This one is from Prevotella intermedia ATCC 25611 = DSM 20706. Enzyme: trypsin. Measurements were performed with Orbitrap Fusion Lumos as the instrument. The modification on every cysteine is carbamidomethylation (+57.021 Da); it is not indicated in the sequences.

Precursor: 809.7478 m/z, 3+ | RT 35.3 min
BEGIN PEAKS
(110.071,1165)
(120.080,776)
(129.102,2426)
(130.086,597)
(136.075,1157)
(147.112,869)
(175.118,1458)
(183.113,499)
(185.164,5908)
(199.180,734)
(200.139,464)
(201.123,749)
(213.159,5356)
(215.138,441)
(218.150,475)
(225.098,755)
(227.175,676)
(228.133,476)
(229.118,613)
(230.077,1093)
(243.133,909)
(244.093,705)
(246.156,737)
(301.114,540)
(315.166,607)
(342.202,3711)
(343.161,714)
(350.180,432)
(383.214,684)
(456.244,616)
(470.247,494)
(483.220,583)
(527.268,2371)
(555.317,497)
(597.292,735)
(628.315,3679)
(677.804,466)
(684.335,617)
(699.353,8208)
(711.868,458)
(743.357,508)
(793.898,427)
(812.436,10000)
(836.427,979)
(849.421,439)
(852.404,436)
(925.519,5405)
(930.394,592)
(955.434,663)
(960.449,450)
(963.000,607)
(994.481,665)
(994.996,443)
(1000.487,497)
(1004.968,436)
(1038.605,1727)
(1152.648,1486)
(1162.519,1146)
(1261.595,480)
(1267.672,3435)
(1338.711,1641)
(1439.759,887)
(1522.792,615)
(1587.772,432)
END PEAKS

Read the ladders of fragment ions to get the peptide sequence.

The 3+ precursor ion, m/z 809.7478, has neutral mass 2426.222 Da.

The y ions, taken from the C-terminus, build up from water plus a proton (19.018):
y1 175.118: +156.100 = R
y2 246.156: +71.038 = A
y3 383.214: +137.058 = H
y4 470.247: +87.033 = S
y5 527.268: +57.021 = G
y6 628.315: +101.047 = T
y7 699.353: +71.038 = A
y8 812.436: +113.083 = L/I
y9 925.519: +113.083 = L/I
y10 1038.605: +113.086 = L/I
y11 1152.648: +114.043 = N
y12 1267.672: +115.024 = D
y13 1338.711: +71.039 = A
y14 1439.759: +101.048 = T
Mass difference, last y ion to MH+: 987.47 = a gap of unknown composition

b-ion ladder, read starting at the N-terminus, from a single proton (1.007):
b2 213.159: +212.152 = possibly L/I + V
b3 342.202: +129.043 = E
b5 555.317: +213.115 = possibly G + R, or N + V

b 555.317 plus y 1439.759 differs from the neutral mass plus two protons by 433.16 = a gap of unknown composition

That gives [gap 212.152]E[gap 213.115][gap 433.16]TADNLLLATGSHAR; these steps do not settle the rest. I and L are not distinguished.

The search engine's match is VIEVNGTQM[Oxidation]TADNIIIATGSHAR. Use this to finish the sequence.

212.152 Da is VI, whose residues add up to 212.152.
213.115 Da is VN, whose residues add up to 213.111.
433.16 Da is GTQM[Oxidation], whose residues add up to 433.163.
Whole peptide: calculated 2426.222 Da, measured 2426.222.

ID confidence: 0.99
Fragment assignments: H immonium at 110.071, y1 at 175.118, a2 at 185.164, internal-II-CO at 199.180, internal-NI-CO at 200.139, internal-EV-CO at 201.123, b2 at 213.159, internal-IE-CO at 215.138, internal-SH at 225.098, internal-II at 227.175, internal-NI at 228.133, internal-EV at 229.118, internal-DN at 230.077, internal-IE at 243.133, y2 at 246.156, internal-ADN at 301.114, b3 at 342.202, internal-EVN at 343.161, y7^2 at 350.180, y3 at 383.214, internal-IEVN at 456.244, y4 at 470.247, y5 at 527.268, b5 at 555.317, y6 at 628.315, y7 at 699.353, y14-NH3^2 at 711.868, y15^2 at 793.898, y8 at 812.436, y16-NH3^2 at 849.421, y9 at 925.519, y10 at 1038.605, y11 at 1152.648, y12 at 1267.672, y13 at 1338.711, y14 at 1439.759, y15-CH4SO at 1522.792